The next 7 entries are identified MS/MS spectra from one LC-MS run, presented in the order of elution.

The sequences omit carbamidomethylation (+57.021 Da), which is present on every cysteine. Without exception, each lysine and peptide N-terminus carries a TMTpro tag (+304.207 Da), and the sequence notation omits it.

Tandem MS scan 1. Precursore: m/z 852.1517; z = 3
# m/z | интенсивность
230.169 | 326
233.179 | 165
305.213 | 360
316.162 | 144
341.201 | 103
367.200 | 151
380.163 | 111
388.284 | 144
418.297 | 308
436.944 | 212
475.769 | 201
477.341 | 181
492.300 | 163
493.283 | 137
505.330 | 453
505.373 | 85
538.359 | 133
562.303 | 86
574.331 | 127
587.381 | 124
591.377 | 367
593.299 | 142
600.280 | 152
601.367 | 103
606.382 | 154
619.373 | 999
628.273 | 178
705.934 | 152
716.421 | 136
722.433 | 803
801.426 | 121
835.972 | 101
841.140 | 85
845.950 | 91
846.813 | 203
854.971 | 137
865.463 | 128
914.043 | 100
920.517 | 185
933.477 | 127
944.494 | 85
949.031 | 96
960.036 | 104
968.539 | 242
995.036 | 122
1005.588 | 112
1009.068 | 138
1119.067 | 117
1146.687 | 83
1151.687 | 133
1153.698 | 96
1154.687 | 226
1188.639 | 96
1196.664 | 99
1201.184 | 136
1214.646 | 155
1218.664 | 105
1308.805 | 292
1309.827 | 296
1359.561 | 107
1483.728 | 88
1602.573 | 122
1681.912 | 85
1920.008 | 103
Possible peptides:
1) LSNPPATCTPGKPSSK, near certain, 99%
Modified residues: only the fixed ones
Molecular formula: C93[13C]21H191N23[15N]6O33S
Species: Homo sapiens
Explained peaks: 305.213 [tag ion], 418.297 [b1], 477.341 [a2], 505.330 [b2], 587.381 [int PGK], 591.377 [a3], 601.367 [b3-H2O], 606.382 [y6++], 619.373 [b3], 628.273 [int PPATCT], 716.421 [b4], 722.433 [y4], 835.972 [y10++], 960.036 [y13-NH3++], 968.539 [y13++], 1308.805 [y7]

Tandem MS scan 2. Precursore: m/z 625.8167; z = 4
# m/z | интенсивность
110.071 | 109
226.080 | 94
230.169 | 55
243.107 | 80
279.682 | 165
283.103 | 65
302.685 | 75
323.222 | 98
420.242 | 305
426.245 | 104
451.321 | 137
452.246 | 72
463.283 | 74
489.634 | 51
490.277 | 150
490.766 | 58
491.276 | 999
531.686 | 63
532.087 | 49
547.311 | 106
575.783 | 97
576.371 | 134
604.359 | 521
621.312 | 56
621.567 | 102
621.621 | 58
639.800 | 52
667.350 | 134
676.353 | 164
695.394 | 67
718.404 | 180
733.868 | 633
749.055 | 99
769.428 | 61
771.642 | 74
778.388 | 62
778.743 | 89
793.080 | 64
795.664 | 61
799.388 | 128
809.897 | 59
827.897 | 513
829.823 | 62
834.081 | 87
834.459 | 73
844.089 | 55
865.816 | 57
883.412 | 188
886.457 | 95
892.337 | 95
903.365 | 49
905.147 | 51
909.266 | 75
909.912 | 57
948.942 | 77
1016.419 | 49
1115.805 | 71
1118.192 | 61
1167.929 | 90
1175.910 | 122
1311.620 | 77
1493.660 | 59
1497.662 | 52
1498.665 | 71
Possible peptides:
1) DAINQGMDEELERDEK, near certain, 99%
Modified residues: only the fixed ones
Molecular formula: C91[13C]14H172N24[15N]4O39S
Species: Homo sapiens
Explained peaks: 243.107 [int NQ], 420.242 [b1], 426.245 [y4++], 451.321 [y1], 463.283 [a2], 490.766 [y5++], 491.276 [b2], 547.311 [y6++], 576.371 [a3], 604.359 [b3], 621.312 [parent-H2O++++], 621.567 [parent-NH3++++], 667.350 [y8-H2O++], 676.353 [y8++], 695.394 [y3], 718.404 [b4], 733.868 [y9++], 799.388 [y10++], 827.897 [y11++], 834.081 [parent+++], 834.459 [y4-NH3], 883.412 [y12-NH3++], 886.457 [b6-NH3], 948.942 [y13++]

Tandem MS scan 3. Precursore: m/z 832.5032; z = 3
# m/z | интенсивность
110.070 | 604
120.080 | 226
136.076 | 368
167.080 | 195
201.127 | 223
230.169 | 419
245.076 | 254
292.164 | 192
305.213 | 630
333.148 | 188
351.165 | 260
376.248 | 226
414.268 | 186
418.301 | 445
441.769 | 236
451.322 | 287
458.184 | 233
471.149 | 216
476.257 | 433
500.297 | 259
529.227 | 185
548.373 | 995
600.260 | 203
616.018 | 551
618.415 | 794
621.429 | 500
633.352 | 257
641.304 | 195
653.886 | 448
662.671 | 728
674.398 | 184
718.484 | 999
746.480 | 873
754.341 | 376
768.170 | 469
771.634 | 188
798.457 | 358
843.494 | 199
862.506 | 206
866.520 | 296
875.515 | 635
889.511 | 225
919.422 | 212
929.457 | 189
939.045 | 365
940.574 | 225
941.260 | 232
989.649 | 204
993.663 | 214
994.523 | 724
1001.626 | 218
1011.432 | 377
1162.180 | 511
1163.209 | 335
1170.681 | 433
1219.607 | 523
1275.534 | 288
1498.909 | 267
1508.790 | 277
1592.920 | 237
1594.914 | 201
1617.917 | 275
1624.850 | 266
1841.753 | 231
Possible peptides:
1) LSLQPSSGEAAKPLGK, very likely, 90%
Modified residues: only the fixed ones
Molecular formula: C93[13C]21H194N22[15N]6O32
Species: Homo sapiens
Explained peaks: 305.213 [tag ion], 418.301 [b1], 451.322 [y1], 529.227 [int PSSGEA], 618.415 [b3], 621.429 [y3], 718.484 [y4], 746.480 [b4], 866.520 [y12-H2O++], 875.515 [y12++], 889.511 [b12++]

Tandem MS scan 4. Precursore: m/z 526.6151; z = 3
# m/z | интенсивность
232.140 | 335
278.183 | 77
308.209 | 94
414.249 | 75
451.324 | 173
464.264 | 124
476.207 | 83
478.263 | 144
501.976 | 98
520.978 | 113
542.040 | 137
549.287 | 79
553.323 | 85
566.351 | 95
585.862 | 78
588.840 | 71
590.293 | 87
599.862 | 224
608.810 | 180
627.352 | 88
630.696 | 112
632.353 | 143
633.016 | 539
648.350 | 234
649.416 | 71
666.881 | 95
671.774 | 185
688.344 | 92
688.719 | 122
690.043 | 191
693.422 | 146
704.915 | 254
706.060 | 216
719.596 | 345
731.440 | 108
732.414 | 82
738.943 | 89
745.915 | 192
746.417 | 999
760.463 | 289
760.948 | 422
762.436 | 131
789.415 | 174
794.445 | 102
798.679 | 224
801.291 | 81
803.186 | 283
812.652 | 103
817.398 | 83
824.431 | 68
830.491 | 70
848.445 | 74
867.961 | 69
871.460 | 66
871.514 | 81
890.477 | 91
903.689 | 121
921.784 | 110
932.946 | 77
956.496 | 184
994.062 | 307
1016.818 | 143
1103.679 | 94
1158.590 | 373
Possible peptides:
1) DEVLEVLEDGR, very likely, 90%
Modified residues: only the fixed ones
Molecular formula: C61[13C]7H113N15[15N]2O25
Species: Homo sapiens
Explained peaks: 232.140 [y2], 476.207 [y4], 549.287 [b2], 648.350 [b3], 789.415 [parent++], 817.398 [y7], 890.477 [b5], 1158.590 [y10]

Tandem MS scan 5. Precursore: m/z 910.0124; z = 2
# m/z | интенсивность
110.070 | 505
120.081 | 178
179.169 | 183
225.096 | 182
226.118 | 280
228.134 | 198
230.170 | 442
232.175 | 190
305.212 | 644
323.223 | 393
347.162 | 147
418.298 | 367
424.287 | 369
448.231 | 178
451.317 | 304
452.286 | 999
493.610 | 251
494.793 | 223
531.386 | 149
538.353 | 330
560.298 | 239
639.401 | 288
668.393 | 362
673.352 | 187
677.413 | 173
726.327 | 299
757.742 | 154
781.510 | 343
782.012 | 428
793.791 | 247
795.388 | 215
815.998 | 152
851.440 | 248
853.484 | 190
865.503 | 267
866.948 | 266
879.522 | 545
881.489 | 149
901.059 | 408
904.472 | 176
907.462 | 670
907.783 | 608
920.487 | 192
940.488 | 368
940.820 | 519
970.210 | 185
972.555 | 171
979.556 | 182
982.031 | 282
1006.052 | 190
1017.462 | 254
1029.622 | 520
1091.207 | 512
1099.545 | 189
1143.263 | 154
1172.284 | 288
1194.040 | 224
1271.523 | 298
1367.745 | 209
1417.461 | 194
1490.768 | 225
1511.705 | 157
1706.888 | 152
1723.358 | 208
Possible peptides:
1) SRVTMSVDTSK, very likely, 90%
Modified residues: only the fixed ones
Molecular formula: C64[13C]14H137N17[15N]4O25S
Species: Homo sapiens
Explained peaks: 305.212 [tag ion], 451.317 [y1], 538.353 [y2], 639.401 [y3], 853.484 [y5], 879.522 [b5]

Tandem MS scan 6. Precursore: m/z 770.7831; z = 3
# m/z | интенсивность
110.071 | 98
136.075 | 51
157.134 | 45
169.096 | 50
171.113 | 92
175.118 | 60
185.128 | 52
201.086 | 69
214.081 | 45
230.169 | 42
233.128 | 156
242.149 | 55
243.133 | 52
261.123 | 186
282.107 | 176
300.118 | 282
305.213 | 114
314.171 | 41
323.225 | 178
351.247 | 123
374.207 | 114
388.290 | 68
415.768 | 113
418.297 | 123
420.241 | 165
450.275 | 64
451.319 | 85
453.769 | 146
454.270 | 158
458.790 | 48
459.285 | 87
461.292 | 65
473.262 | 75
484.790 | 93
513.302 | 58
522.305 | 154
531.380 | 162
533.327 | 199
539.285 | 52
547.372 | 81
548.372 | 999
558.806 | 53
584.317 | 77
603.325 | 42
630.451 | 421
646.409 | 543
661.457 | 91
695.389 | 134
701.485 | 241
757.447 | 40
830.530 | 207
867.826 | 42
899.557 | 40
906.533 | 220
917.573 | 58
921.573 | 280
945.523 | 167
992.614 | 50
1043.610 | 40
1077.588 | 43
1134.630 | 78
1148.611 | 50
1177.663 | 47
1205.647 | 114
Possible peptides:
1) LLVAESCGALAPYLPK, near certain, 99%
Modified residues: only the fixed ones
Molecular formula: C94[13C]14H178N20[15N]4O28S
Species: Homo sapiens
Explained peaks: 136.075 [immonium Y], 242.149 [int GAL], 305.213 [tag ion], 374.207 [int PYL], 418.297 [b1], 451.319 [y1], 461.292 [y5++], 531.380 [b2], 548.372 [y2], 630.451 [b3], 661.457 [y3], 701.485 [b4], 830.530 [b5], 899.557 [b6-H2O], 917.573 [b6], 921.573 [y5], 992.614 [y6], 1077.588 [b7], 1134.630 [b8], 1177.663 [a9], 1205.647 [b9]

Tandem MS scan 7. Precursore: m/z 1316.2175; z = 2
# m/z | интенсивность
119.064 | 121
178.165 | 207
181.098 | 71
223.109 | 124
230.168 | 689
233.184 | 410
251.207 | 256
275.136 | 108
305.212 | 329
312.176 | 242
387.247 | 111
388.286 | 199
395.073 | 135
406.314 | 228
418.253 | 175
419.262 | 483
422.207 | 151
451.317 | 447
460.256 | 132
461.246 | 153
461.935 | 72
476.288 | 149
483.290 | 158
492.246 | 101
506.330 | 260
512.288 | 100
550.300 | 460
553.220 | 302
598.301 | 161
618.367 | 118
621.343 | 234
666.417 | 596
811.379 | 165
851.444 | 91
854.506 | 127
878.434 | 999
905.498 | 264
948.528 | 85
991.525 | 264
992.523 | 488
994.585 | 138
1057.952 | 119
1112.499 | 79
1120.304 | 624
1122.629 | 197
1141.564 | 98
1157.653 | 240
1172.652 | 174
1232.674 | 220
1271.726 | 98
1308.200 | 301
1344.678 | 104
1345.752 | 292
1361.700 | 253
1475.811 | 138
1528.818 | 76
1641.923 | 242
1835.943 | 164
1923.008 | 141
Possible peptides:
1) NMAEQIIQEIYSQIQSK, near certain, 99%
Modified residues: only the fixed ones
Molecular formula: C103[13C]14H193N25[15N]4O36S
Species: Homo sapiens
Explained peaks: 419.262 [b1], 451.317 [y1], 492.246 [int IYSQ], 550.300 [b2], 621.343 [b3], 666.417 [y3], 878.434 [b5], 991.525 [b6], 994.585 [y6], 1157.653 [y7], 1232.674 [b8], 1344.678 [b9-NH3], 1361.700 [b9], 1835.943 [b13-NH3]

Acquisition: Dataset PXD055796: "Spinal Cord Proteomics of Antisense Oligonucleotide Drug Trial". Organism(s): Homo sapiens. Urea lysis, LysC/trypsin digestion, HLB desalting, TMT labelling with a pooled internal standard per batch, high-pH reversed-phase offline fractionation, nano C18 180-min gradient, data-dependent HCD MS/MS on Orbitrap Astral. Recorded for this sample: run type: fraction series; material: spinal cord tissue; extract: high-pH reversed-phase peptide fraction; fraction: 28. The proteins were cleaved with trypsin. Instrument used: Orbitrap Astral. Fragmentation used: HCD.